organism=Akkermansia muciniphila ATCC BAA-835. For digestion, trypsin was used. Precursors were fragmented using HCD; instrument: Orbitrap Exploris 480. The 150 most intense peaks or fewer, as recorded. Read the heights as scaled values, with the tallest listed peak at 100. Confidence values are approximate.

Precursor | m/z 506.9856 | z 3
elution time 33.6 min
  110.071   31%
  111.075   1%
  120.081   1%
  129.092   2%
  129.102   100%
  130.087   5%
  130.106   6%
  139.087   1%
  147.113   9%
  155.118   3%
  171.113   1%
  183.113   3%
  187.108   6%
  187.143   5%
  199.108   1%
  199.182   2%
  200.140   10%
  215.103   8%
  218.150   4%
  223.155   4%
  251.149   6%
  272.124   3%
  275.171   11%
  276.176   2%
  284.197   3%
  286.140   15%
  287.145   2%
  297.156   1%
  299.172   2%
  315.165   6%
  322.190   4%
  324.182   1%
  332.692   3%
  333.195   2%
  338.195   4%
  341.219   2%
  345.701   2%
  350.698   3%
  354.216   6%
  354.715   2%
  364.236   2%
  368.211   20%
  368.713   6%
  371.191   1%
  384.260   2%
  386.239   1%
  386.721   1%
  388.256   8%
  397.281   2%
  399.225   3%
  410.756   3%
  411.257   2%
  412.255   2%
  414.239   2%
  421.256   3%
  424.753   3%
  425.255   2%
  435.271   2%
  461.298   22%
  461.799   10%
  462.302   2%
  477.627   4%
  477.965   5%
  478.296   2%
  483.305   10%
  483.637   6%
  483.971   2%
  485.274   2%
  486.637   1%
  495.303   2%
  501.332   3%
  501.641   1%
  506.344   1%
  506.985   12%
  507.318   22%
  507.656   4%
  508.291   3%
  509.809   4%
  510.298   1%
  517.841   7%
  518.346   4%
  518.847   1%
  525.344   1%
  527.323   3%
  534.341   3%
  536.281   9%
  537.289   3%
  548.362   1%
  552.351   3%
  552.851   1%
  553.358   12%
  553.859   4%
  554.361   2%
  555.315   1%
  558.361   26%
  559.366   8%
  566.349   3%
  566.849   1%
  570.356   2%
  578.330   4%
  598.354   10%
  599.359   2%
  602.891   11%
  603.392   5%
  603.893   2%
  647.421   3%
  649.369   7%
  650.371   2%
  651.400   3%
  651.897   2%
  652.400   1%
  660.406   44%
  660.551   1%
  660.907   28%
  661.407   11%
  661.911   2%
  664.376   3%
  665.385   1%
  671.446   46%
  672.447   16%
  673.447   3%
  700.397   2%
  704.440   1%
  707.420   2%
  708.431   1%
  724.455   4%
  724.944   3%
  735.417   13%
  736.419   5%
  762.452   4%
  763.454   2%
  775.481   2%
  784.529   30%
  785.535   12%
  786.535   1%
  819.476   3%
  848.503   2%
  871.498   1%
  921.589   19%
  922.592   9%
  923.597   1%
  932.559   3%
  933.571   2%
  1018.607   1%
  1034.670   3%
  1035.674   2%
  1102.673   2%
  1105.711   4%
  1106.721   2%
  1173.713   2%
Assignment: AKDVALHIIGLLGAK (firm)
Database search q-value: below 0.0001
Organism: Akkermansia muciniphila
Neutral mass: 1517.935 Da
Labelled peaks:
129.102 → y(1)-H2O
671.446 → y(7)
660.406 → y(13)^2
110.071 → imm(H)
784.529 → y(8)
660.907 → y(13)^2 isotope
558.361 → y(6)
461.298 → y(9)^2
368.211 → b(7)^2
921.589 → y(9)
672.447 → y(7) isotope
286.140 → internal DVA
735.417 → b(7)
506.985 → parent^3
785.535 → y(8) isotope
553.358 → y(11)^2
275.171 → y(3)
602.891 → y(12)^2
661.407 → y(13)^2 2nd isotope
200.140 → b(2)
461.799 → y(9)^2 isotope
598.354 → b(6)
483.305 → y(14)^3
922.592 → y(9) isotope
147.113 → y(1)
215.103 → internal DV
388.256 → y(4)
559.366 → y(6) isotope
517.841 → y(10)^2
368.713 → b(7)^2 isotope
483.637 → y(14)^3 isotope
187.108 → internal DV-CO
315.165 → b(3)
130.106 → y(1)-H2O isotope
251.149 → internal LH
130.087 → y(1)-NH3
603.392 → y(12)^2 isotope
736.419 → b(7) isotope
518.346 → y(10)^2 isotope
553.859 → y(11)^2 isotope
724.455 → y(14)^2
218.150 → y(2)
322.190 → internal ALH
509.809 → b(10)^2
1105.711 → y(11)
223.155 → internal LH-CO
183.113 → b(2)-NH3
424.753 → b(8)^2
1034.670 → y(10)
566.349 → b(11)^2
421.256 → internal VALH
284.197 → internal VAL
399.225 → internal DVAL
651.400 → b(13)^2
673.447 → y(7) 2nd isotope
425.255 → b(8)^2 isotope
651.897 → b(13)^2 isotope
485.274 → b(5)
599.359 → b(6) isotope
364.236 → internal LHI
287.145 → internal DVA isotope
707.420 → a(7)
554.361 → y(11)^2 2nd isotope
1035.674 → y(10) isotope
483.971 → y(14)^3 2nd isotope
276.176 → y(3) isotope
435.271 → internal ALHI
848.503 → b(8)
603.893 → y(12)^2 2nd isotope
414.239 → b(4)
462.302 → y(9)^2 2nd isotope
661.911 → y(13)^2 3rd isotope
1106.721 → y(11) isotope
397.281 → internal IIGL
341.219 → internal GLLG
171.113 → internal VA
923.597 → y(9) 2nd isotope
566.849 → b(11)^2 isotope
111.075 → imm(H) isotope
199.108 → b(4)-NH3^2
1018.607 → b(10)
297.156 → b(3)-H2O
786.535 → y(8) 2nd isotope
518.847 → y(10)^2 2nd isotope
386.239 → a(4)
652.400 → b(13)^2 2nd isotope